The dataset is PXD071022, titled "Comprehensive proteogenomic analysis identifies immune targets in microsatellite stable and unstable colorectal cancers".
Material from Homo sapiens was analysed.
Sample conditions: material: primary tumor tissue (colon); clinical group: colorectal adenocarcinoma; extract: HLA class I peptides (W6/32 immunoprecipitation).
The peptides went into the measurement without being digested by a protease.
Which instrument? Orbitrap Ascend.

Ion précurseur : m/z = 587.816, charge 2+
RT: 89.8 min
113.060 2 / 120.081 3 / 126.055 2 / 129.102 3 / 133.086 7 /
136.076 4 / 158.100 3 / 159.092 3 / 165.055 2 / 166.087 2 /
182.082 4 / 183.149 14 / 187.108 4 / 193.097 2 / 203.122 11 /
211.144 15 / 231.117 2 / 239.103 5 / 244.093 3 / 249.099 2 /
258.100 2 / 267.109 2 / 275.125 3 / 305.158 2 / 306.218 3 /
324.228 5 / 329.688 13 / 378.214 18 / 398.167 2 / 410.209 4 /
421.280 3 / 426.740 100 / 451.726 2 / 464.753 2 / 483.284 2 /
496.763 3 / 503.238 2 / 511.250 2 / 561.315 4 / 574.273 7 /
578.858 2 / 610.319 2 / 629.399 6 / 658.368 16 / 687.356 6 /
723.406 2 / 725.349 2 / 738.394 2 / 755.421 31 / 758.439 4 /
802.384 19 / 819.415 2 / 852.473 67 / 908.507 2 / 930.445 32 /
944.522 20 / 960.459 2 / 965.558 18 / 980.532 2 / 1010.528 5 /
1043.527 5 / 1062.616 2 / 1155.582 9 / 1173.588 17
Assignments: 275.125 b2+, 503.238 b4+, 574.273 b5+, 687.356 b6+, 802.384 b7+, 930.445 b8+, 1043.527 b9+
Putative IDs:
1. HHLDALDQLL	90%
Elemental formula: C52H83N15O16
Monoisotopic mass: 1173.6142 Da
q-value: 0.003
Taxon: Homo sapiens
Residues the ladder does not order: L3-D4